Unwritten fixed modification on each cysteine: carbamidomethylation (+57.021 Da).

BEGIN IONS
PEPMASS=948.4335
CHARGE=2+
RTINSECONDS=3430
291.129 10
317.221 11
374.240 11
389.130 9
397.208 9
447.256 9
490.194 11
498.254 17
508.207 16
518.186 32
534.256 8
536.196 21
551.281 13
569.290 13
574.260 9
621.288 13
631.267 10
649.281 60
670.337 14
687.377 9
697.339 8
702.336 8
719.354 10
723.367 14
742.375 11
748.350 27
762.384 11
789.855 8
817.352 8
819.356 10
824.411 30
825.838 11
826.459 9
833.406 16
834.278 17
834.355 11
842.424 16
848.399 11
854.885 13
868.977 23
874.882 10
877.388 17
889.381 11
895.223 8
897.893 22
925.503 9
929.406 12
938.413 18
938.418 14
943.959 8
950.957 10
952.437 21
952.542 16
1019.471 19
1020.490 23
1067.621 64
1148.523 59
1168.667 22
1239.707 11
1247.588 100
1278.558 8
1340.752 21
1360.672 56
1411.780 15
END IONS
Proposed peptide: DGESFIVEWNESEGAVK
Confidence in the match: 0.99
Calculated mass: 1894.8585 Da | Explained intensity: 44% | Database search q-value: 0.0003
Peak assignments:
317.22	y3
374.24	y4
719.35	y7
833.41	y8
1019.47	y9
1148.52	y10
1247.59	y11
1360.67	y12
389.13	b4
536.20	b5
649.28	b6
748.35	b7
877.39	b8
702.34	y7-NH3
518.19	b5-H2O
631.27	b6-H2O
508.21	a5
621.29	a6
447.26	internal SFIV

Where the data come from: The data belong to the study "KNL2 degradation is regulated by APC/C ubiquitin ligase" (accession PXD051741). Derived from Arabidopsis thaliana. Conditions of this sample: extract: IgG bead affinity purification, in-gel tryptic digest. The sample was digested using trypsin. The instrument in this experiment was maXis.